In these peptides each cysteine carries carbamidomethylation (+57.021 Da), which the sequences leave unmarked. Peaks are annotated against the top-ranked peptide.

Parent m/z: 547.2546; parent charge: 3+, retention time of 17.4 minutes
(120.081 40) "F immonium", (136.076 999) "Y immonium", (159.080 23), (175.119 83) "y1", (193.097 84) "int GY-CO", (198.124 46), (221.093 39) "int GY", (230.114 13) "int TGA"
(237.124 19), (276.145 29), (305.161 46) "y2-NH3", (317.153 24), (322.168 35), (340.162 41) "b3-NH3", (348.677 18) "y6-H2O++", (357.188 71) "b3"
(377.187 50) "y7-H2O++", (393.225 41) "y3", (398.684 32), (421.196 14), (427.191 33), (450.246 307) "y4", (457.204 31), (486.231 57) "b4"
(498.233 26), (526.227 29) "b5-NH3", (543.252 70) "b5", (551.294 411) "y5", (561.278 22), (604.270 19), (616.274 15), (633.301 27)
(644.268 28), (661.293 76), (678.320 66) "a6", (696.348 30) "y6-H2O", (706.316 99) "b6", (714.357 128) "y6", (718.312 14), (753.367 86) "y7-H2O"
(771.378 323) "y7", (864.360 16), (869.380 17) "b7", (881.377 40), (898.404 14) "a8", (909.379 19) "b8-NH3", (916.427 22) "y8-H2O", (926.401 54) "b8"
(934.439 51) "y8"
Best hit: NNKEGYYGYTGAFR
Match confidence: 0.99
Precursor error: -0.4 ppm | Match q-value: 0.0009 | Taxon: Homo sapiens | Observed mass: 1638.742 Da | Residues the ladder does not order: N1-K3, A12-F13

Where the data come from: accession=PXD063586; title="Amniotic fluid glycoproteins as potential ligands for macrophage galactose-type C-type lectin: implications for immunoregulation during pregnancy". Sampled organism(s): Homo sapiens. Recorded for this sample: material: amniotic fluid. Proteins were proteolysed with trypsin. Mass spectrometer used: Orbitrap Exploris 480.